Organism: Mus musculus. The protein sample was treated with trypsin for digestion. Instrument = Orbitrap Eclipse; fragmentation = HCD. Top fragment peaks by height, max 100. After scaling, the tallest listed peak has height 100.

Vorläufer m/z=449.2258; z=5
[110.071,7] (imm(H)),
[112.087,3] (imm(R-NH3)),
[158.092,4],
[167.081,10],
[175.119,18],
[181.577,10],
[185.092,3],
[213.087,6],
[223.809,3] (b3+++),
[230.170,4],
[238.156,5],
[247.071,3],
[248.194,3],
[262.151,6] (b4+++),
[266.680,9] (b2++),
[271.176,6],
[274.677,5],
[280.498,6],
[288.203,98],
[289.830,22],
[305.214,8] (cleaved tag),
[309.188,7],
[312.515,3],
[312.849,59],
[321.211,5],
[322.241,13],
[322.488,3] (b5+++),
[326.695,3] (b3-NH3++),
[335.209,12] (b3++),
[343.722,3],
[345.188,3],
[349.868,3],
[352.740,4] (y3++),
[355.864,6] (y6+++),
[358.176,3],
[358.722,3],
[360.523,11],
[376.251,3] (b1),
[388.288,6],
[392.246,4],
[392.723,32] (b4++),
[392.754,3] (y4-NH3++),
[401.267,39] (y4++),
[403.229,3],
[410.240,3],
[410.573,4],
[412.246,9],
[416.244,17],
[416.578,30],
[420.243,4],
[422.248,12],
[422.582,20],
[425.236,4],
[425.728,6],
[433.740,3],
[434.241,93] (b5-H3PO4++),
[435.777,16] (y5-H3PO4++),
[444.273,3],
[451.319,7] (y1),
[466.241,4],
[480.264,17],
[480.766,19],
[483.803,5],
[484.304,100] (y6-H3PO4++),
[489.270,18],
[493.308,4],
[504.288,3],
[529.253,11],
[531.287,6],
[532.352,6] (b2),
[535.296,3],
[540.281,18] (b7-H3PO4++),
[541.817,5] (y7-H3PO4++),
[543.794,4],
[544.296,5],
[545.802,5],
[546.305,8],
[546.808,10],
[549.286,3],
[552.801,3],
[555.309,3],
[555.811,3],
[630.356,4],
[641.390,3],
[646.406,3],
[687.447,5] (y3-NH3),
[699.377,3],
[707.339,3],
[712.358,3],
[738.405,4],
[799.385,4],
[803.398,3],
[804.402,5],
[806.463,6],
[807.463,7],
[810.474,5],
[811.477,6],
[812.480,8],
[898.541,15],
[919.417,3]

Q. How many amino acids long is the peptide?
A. 13 residues long.

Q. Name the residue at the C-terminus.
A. Lysine [K].

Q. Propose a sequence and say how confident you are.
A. [+304.2071]-ARHDT[+79.9663]PDPS[+79.9663]PPRK[+304.2071] [99%]